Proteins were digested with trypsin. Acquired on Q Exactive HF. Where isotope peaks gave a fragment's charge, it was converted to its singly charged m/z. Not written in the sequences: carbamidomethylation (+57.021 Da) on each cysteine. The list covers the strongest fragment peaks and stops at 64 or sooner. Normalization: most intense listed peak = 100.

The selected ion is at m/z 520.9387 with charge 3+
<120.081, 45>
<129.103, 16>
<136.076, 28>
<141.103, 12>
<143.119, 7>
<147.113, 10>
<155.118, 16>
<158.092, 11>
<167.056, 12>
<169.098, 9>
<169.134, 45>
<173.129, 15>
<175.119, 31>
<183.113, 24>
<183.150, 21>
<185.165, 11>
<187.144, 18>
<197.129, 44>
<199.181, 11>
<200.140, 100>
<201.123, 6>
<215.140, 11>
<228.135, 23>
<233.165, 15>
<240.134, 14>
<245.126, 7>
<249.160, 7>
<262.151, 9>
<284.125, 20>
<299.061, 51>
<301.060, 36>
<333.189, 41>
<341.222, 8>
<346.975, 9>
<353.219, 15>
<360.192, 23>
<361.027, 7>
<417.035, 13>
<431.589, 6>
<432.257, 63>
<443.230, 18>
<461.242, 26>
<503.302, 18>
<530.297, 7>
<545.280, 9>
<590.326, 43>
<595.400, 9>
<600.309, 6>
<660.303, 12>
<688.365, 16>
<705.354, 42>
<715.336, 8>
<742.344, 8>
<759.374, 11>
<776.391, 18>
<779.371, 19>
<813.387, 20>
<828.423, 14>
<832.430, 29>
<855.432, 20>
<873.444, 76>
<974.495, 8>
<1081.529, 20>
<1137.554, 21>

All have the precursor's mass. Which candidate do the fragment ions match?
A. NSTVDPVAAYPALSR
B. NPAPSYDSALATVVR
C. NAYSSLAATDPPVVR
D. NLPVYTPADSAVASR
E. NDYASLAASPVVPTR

The answer is D, NLPVYTPADSAVASR. A count of matched b and y ions gives 3 for A, 1 for B, 2 for C, 12 for D and 1 for E.

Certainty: secure, 99%
Ions assigned: 175.119 -> y(1), 262.151 -> y(2), 333.189 -> y(3), 432.257 -> y(4), 590.326 -> y(6), 705.354 -> y(7), 776.391 -> y(8), 873.444 -> y(9), 974.495 -> y(10), 1137.554 -> y(11), 228.135 -> b(2), 688.365 -> b(6), 158.092 -> y(1)-17, 245.126 -> y(2)-17, 855.432 -> y(9)-18, 200.140 -> a(2), 141.103 -> PA-28 internal, 169.098 -> PA internal, 169.134 -> PV-28 internal, 197.129 -> PV internal, 284.125 -> PAD internal, 360.192 -> PVY internal, 461.242 -> PVYT internal, 136.076 -> imm. Y